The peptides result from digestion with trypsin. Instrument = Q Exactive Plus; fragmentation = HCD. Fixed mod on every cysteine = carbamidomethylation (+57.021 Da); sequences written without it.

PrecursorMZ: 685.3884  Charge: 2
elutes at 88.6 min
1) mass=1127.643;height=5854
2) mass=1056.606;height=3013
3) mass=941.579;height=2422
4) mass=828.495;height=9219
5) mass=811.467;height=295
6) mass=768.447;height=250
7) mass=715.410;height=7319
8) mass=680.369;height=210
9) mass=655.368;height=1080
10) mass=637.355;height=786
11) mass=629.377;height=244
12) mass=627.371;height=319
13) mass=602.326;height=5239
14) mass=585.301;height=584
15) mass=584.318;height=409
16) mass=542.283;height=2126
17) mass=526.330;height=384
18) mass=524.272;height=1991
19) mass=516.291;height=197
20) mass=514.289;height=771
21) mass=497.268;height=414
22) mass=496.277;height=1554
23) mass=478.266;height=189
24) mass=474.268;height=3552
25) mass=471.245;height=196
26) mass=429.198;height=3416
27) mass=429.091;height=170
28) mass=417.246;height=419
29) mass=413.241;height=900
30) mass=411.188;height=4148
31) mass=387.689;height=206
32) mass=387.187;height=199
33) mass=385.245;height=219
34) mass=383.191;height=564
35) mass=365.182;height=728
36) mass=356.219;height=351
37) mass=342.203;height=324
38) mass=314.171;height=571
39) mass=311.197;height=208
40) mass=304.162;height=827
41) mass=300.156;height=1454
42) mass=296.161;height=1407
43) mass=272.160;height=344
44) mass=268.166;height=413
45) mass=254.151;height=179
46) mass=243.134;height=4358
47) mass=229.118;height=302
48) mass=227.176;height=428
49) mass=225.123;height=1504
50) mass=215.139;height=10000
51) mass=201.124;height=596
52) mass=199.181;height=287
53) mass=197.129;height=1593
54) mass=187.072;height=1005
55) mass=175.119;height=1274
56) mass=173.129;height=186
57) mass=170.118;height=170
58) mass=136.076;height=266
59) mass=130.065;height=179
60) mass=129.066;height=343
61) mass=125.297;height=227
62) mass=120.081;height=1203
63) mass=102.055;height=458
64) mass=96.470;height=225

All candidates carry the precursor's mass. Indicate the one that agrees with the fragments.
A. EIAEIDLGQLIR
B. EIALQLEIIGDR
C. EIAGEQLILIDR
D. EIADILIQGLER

D, sequence EIADILIQGLER. Matches among the b and y ions: 5 for A, 5 for B, 5 for C and 16 for D.

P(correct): 99%
Assigned peaks:
a1: 102.055
y1: 175.119
int. AD: 187.072
int. IL-CO: 199.181
int. DI-CO: 201.124
a2: 215.139
b2-H2O: 225.123
int. IL: 227.176
int. DI: 229.118
b2: 243.134
b3-H2O: 296.161
int. IAD: 300.156
y2: 304.162
b3: 314.171
int. DIL: 342.203
b4-H2O: 411.188
int. IADI: 413.241
y3: 417.246
b4: 429.198
y4: 474.268
a5: 514.289
b5-H2O: 524.272
b5: 542.283
y5-H2O: 584.318
y5-NH3: 585.301
y5: 602.326
a6: 627.371
b6-H2O: 637.355
b6: 655.368
y6: 715.410
b7: 768.447
y7-NH3: 811.467
y7: 828.495
y8: 941.579
y9: 1056.606
y10: 1127.643